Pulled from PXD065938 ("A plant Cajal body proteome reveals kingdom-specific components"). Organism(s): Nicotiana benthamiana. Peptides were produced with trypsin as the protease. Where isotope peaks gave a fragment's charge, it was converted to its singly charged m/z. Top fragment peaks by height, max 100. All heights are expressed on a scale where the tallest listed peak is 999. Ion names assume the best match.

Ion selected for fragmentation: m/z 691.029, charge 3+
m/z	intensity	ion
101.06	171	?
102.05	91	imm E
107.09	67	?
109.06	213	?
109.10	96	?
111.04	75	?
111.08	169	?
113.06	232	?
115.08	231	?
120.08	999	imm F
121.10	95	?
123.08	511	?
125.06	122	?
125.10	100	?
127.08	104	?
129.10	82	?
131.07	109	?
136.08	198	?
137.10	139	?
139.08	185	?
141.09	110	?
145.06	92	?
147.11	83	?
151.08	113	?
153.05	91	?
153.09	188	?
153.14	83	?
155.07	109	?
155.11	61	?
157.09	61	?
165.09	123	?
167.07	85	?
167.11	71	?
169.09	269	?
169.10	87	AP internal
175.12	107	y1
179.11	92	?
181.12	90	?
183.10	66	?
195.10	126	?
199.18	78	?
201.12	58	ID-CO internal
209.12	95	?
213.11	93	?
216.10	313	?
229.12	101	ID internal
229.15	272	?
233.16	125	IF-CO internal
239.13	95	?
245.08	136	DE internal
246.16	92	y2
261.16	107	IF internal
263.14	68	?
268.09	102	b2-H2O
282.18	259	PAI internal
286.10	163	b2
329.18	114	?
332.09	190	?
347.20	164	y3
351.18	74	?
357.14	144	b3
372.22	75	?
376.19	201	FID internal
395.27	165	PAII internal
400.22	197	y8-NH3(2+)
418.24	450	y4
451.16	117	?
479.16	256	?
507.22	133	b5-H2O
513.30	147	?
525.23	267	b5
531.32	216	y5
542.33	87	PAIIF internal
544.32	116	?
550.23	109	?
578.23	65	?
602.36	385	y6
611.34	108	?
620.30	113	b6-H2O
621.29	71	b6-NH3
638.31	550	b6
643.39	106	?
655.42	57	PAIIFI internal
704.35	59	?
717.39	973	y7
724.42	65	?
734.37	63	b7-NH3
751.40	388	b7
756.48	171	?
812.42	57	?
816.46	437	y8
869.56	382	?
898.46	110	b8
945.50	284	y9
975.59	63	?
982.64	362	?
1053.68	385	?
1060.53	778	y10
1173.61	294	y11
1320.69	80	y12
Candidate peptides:
* (+42.01)-ENAPAIIFIDEVDAIATAR 85%
Calculated monoisotopic mass: 2070.0633 Da
Share of listed intensity explained: 51%
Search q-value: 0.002